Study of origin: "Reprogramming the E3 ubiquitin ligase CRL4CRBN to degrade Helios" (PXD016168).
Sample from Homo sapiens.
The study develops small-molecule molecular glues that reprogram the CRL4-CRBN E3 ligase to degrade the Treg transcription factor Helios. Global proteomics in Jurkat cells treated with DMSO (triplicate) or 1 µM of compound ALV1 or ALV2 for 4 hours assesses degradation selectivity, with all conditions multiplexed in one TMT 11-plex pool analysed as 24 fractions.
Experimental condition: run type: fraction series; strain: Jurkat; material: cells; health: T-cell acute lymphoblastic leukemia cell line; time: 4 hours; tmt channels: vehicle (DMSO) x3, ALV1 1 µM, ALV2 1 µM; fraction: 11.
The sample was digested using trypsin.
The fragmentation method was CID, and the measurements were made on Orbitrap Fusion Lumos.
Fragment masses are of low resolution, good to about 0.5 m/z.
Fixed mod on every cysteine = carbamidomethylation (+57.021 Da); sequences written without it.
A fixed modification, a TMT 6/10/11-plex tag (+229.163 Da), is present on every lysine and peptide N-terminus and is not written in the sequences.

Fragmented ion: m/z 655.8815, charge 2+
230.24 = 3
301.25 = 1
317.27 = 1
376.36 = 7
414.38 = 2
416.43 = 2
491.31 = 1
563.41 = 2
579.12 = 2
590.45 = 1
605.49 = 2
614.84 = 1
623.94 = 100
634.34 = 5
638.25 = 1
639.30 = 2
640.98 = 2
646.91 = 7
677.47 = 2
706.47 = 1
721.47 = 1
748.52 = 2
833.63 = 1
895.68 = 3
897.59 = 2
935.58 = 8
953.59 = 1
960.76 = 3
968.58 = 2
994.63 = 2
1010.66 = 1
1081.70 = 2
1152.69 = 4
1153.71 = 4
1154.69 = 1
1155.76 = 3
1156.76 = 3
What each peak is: 376.36 y(1) +K, 897.59 y(5), 414.38 b(2) +AI, 935.58 b(6), 646.91 precursor-H2O(2+)
Possible peptides: {"AISWTM(+15.99)K": "fair, 80%"}
Measured neutral mass: 1309.748 Da